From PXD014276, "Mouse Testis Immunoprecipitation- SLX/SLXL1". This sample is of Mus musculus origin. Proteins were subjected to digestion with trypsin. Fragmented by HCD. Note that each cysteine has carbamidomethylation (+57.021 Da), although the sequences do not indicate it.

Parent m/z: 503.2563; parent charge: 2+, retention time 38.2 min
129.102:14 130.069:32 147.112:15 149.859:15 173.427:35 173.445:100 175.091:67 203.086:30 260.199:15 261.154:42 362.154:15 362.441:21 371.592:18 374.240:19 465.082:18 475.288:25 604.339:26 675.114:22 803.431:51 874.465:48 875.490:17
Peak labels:
ion	m/z
y1	147.112
y2	261.154
y3	374.240
y4	475.288
y5	604.339
y7	803.431
y8	874.465
b2	203.086
y1-H2O	129.102
a2	175.091
Interpretation: MAAQETINK, very high
PTMs: none | Bonds covered: 7 of 8 | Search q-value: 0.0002 | Order not shown by the fragments: A3-Q4